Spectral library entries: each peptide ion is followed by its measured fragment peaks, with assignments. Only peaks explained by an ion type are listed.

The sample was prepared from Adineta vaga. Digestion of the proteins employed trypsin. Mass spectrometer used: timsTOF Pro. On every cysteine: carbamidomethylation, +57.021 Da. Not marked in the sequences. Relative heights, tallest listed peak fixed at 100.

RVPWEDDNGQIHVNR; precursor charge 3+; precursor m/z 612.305
[319.693, 9] y5^2+, [388.231, 19] y3, [525.290, 100] y4, [535.239, 11] b9^2+, [539.308, 18] b4, [606.297, 24] prec-H2O^3+, [606.631, 34] prec-NH3^3+, [638.375, 48] y5,
[639.799, 8] y11-H2O^2+, [668.349, 28] b5, [724.339, 7] b12^2+, [749.400, 7] y6-NH3, [765.367, 14] b6-H2O, [766.429, 11] y6, [773.873, 13] b13^2+, [781.851, 7] y13-NH3^2+,
[790.360, 10] y13^2+, [823.456, 17] y7, [830.898, 16] b14^2+, [898.406, 38] b7, [1069.472, 10] b9
Posterior probability: 99%